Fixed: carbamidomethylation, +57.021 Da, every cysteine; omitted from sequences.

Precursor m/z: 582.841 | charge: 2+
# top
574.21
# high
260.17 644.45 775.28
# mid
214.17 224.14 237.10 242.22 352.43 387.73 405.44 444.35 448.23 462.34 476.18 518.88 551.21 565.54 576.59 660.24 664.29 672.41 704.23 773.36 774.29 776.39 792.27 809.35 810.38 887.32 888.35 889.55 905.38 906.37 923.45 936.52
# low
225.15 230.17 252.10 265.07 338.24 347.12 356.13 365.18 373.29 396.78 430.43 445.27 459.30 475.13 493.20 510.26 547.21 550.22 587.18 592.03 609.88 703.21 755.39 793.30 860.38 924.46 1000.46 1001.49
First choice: QLNHVEAIIK
P(correct): 0.99
Modifications: none | Calculated monoisotopic mass: 1163.6663 Da | Share of listed intensity explained: 36% | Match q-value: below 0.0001 | Protein: Signal recognition particle protein (ffh, P37105) | Organism: Bacillus subtilis | Order not shown by the fragments: Q1-L2, V5-E6, I9-K10
What each peak is: 214.17 -> a2; 224.14 -> b2-18; 260.17 -> y2; 338.24 -> b3-18; 373.29 -> y3; 444.35 -> y4; 445.27 -> y4 iso1; 475.13 -> b4-18; 476.18 -> b4-17; 493.20 -> b4; 672.41 -> y6; 703.21 -> b6-18; 704.23 -> b6-17; 775.28 -> b7-17; 776.39 -> b7-17 iso1; 792.27 -> b7; 793.30 -> b7 iso1; 809.35 -> y7; 810.38 -> y7 iso1; 888.35 -> b8-17; 889.55 -> b8-17 iso1; 923.45 -> y8; 924.46 -> y8 iso1; 1000.46 -> b9-18; 1001.49 -> b9-17

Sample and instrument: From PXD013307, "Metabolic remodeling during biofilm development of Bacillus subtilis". The sample analysed here came from Bacillus subtilis subsp. subtilis NCIB 3610 = ATCC 6051 = DSM 10. Sample details: strain: NCIB 3610; material: pellicle biofilm cells; time: 32 h. Proteins were cut into peptides with trypsin. The experiment used HCD for fragmentation. Fragment masses are of low resolution, good to about 0.5 m/z.